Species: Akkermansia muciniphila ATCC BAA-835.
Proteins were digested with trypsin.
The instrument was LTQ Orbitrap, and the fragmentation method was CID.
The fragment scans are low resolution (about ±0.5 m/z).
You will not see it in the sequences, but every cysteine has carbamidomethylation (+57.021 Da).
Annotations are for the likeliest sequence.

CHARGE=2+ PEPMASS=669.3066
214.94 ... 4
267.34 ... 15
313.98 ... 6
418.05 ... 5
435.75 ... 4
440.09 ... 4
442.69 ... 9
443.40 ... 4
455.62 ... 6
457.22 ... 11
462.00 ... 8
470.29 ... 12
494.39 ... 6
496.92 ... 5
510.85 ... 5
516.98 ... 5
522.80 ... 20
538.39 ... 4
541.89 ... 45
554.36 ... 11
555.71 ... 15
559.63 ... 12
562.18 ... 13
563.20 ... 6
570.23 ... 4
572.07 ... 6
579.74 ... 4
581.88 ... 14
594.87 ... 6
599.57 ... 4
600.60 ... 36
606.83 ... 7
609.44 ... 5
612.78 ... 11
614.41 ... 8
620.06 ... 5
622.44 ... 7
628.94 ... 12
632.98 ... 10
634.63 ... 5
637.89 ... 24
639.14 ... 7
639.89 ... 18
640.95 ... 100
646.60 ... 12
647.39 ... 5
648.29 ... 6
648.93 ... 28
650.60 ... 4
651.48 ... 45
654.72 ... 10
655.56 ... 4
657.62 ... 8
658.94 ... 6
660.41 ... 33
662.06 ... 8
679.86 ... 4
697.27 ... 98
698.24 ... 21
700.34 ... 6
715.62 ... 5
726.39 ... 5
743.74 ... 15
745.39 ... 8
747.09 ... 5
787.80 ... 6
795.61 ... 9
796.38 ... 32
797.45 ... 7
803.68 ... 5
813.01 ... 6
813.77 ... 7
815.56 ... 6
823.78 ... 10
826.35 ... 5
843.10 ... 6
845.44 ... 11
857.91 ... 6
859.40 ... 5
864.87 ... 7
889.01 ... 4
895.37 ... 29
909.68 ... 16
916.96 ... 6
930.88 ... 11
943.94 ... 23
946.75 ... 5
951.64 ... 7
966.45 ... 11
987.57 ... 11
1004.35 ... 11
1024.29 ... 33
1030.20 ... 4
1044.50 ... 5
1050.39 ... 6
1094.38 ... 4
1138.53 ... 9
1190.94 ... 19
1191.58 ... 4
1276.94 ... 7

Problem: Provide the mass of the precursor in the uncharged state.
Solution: From (m/z − 1.00728) × 2 we get 1336.599 Da.

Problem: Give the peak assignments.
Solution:
- y5, 639.89
- y6 +G, 697.27
- y7 +V, 796.38
- y8 +V, 895.37
- y9 +E, 1024.29
- y10++ +V, 562.18
- b2 +DV, 214.94
- b3 +V, 313.98
- b5 +EV, 541.89
- b6 +V, 640.95
- p-H2O++, 660.41
- y7 13C, 797.45

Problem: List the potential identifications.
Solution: DVVEVVGDMCSK
Est. probability: 0.99